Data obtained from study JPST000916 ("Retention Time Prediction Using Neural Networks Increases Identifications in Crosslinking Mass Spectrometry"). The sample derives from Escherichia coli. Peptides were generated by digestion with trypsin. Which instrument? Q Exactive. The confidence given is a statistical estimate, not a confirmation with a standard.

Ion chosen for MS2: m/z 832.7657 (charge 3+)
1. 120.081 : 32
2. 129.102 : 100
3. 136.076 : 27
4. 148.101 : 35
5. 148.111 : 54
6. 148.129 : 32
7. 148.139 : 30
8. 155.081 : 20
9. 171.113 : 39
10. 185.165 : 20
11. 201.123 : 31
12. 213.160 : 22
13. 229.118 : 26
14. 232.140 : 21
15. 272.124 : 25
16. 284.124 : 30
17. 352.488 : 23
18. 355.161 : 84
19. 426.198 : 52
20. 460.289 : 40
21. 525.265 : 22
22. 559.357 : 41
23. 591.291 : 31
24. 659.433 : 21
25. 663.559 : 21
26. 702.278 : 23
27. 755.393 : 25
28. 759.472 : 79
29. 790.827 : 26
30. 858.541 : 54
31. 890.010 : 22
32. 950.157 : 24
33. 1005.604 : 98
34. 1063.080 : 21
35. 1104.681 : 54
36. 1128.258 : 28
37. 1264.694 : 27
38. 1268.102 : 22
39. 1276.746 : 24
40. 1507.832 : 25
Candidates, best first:
1. QATAAVMVSMDDTAVFVTVVGQKK (confidence 90%)
PTMs: none; Formula: C108H182N28O35S2; Precursor mass error: -0.4 ppm; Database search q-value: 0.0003; Protein: Polyribonucleotide nucleotidyltransferase (pnp, Q8X9M3); Protein's organism: Escherichia coli; Neutral mass: 2495.275 Da; Order not fixed by the main ion series: Q1-A14, T18-V19, G21-K24
Peak identities:
1. 120.081 : 32 imm F
2. 129.102 : 100 y1-H2O+
3. 136.076 : 27 unassigned
4. 148.101 : 35 unassigned
5. 148.111 : 54 unassigned
6. 148.129 : 32 unassigned
7. 148.139 : 30 unassigned
8. 155.081 : 20 unassigned
9. 171.113 : 39 internal AV
10. 185.165 : 20 unassigned
11. 201.123 : 31 internal VT
12. 213.160 : 22 unassigned
13. 229.118 : 26 unassigned
14. 232.140 : 21 unassigned
15. 272.124 : 25 unassigned
16. 284.124 : 30 b3-NH3+
17. 352.488 : 23 unassigned
18. 355.161 : 84 b4-NH3+
19. 426.198 : 52 b5-NH3+
20. 460.289 : 40 y4+
21. 525.265 : 22 b6-NH3+
22. 559.357 : 41 y5+
23. 591.291 : 31 unassigned
24. 659.433 : 21 unassigned
25. 663.559 : 21 unassigned
26. 702.278 : 23 unassigned
27. 755.393 : 25 unassigned
28. 759.472 : 79 y7+
29. 790.827 : 26 unassigned
30. 858.541 : 54 y8+
31. 890.010 : 22 unassigned
32. 950.157 : 24 unassigned
33. 1005.604 : 98 y9+
34. 1063.080 : 21 unassigned
35. 1104.681 : 54 y10+
36. 1128.258 : 28 unassigned
37. 1264.694 : 27 unassigned
38. 1268.102 : 22 unassigned
39. 1276.746 : 24 unassigned
40. 1507.832 : 25 unassigned